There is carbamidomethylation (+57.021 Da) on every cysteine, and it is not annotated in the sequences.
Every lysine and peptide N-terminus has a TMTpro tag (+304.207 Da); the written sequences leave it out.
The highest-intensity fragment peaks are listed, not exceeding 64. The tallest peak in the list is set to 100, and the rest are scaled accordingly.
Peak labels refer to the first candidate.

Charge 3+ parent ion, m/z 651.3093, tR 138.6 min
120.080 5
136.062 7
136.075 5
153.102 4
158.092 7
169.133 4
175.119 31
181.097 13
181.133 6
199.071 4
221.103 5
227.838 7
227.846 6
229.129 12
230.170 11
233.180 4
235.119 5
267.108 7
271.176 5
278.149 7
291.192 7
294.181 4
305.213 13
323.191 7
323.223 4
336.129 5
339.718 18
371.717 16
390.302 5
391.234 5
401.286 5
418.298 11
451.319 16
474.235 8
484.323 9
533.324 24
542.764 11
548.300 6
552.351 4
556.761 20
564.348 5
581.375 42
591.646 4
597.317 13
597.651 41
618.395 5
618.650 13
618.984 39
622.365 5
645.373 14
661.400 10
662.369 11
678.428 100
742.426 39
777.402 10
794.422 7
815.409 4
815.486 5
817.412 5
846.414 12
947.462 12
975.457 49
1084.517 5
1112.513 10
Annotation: [(158.092, "y1-NH3"), (175.119, "y1"), (271.176, "y2-NH3"), (291.192, "y5-CH4SO^2"), (305.213, "whole tag"), (323.191, "y5^2"), (339.718, "y6-CH4SO^2"), (371.717, "y6^2"), (390.302, "a1"), (401.286, "y3"), (418.298, "b1"), (484.323, "y4-CH4SO"), (533.324, "b2"), (556.761, "b7-H3PO4^2"), (581.375, "y5-CH4SO"), (618.650, "p-H3PO4^3"), (645.373, "y5"), (662.369, "b3"), (678.428, "y6-CH4SO"), (742.426, "y6"), (815.486, "y7-CH4SO"), (846.414, "b5-H3PO4"), (975.457, "b6-H3PO4"), (1112.513, "b7-H3PO4")]
Proposed sequence: LDEDS(ph)EHPPM(ox)ILR [0.99]
Mods: phosphorylation on S5 and oxidation on M10
Formula: C74[13C]7H132N19[15N]2O30PS
Theoretical neutral mass: 1950.9083 Da
Mass error: -1.1 ppm
Intensity explained: 58%
Bonds covered: 7 of 12
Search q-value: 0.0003
Protein: WD repeat domain phosphoinositide-interacting protein 2 (WIPI2, Q9Y4P8)
Taxon: Homo sapiens
Neutral mass: 1950.906 Da
Order not fixed by the main ion series: D4-H7, P9-M10

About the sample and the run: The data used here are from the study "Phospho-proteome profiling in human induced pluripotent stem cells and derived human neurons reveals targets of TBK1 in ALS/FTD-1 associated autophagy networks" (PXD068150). Sample origin: Homo sapiens. Conditions of this sample: method: TMTpro 18-plex, Orbitrap HCD MS2. Digestion enzyme: trypsin. The data were collected using HCD fragmentation.